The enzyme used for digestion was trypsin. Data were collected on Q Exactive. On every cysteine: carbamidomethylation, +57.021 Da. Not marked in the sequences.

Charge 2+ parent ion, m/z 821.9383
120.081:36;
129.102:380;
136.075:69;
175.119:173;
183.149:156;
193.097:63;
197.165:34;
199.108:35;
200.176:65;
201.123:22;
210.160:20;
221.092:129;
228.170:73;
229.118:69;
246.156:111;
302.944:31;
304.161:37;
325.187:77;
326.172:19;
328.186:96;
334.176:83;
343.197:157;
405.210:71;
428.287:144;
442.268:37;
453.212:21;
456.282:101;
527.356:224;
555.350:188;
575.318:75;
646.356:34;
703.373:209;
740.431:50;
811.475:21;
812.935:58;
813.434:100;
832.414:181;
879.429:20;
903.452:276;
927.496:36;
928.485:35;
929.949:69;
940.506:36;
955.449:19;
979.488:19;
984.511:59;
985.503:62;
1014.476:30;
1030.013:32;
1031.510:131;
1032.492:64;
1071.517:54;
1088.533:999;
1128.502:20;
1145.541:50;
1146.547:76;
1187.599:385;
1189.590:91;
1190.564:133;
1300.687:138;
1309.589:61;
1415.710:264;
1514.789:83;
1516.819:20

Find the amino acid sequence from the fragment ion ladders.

Taking the precursor at m/z 821.9383 with its charge of 2+, we get a neutral mass of 1641.862 Da.

y ladder from the C-terminus, baseline water + proton = 19.018:
y1 175.119: +156.101 = R
y2 304.161: +129.042 = E
y3 405.210: +101.049 = T
y5 575.318: +170.108 = possibly A + V, or G + L/I (order not shown)
y6 646.356: +71.038 = A
y7 703.373: +57.017 = G
y8 832.414: +129.041 = E
y9 903.452: +71.038 = A
y10 1031.510: +128.058 = Q
y11 1088.533: +57.023 = G
y12 1187.599: +99.066 = V
y13 1300.687: +113.088 = L/I
y14 1415.710: +115.023 = D
y15 1514.789: +99.079 = V
The whole peptide (MH+) lies 128.08 above the last y ion, matching K

The b ions, taken from the N-terminus, build up from a proton (1.007):
b2 228.170: +227.163 = possibly K + V (order not shown)
b3 343.197: +115.027 = D
b4 456.282: +113.085 = L/I
b5 555.350: +99.068 = V
b7 740.431: +185.081 = possibly A + N, or G + Q (order not shown)
b8 811.475: +71.044 = A
b9 940.506: +129.031 = E

Putting the steps together: KVDLVGQAEGA{170.108}TER. This is not a full sequence. Leu and Ile weigh the same, so both are written L.

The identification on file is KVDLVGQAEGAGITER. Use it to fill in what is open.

Gap 170.108 -> GI (170.106)
Whole peptide: calculated 1641.869 Da, measured 1641.862.

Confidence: 99%
Annotated peaks: 1088.533 y11 | 1187.599 y12 | 903.452 y9 | 1415.710 y14 | 527.356 a5 | 703.373 y7 | 555.350 b5 | 832.414 y8 | 175.119 y1 | 343.197 b3 | 428.287 a4 | 1300.687 y13 | 1031.510 y10 | 456.282 b4 | 813.434 parent-NH3 2+ | 328.186 int VDL | 1514.789 y15 | 325.187 b3-H2O | 575.318 y5 | 228.170 b2 | 405.210 y3 | 229.118 int DL | 200.176 a2 | 812.935 parent-H2O 2+ | 1071.517 y11-NH3 | 740.431 b7 | 304.161 y2 | 940.506 b9 | 646.356 y6 | 1014.476 y10-NH3 | 201.123 int DL-CO | 811.475 b8 | 210.160 b2-H2O | 326.172 b3-NH3